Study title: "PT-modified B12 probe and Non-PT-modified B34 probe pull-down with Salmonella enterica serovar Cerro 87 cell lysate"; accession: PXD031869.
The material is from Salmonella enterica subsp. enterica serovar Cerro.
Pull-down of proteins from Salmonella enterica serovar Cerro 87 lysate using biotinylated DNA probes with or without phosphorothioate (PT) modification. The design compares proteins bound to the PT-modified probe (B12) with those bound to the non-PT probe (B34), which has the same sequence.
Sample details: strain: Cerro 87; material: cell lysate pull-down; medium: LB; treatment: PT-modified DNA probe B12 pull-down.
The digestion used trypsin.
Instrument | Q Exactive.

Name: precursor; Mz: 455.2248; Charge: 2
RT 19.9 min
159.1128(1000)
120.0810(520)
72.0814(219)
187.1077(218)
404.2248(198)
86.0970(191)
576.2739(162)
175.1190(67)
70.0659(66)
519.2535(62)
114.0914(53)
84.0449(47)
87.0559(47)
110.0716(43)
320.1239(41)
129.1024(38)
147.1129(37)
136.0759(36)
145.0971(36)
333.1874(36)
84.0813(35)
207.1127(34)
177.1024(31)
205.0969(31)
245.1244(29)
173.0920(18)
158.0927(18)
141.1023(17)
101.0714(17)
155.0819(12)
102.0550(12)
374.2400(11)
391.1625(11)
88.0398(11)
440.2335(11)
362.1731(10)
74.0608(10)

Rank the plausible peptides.
* SVFGDAASR [0.99]

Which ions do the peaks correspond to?
72.0814 immonium V, 88.0398 immonium D, 120.0810 immonium F, 158.0927 y(1)-NH3, 159.1128 a(2), 175.1190 y(1), 177.1024 internal FG-CO, 187.1077 b(2), 205.0969 internal FG, 245.1244 y(2)-NH3, 320.1239 internal FGD, 333.1874 y(3), 362.1731 y(7)²⁺, 391.1625 internal FGDA, 404.2248 y(4), 519.2535 y(5), 576.2739 y(6)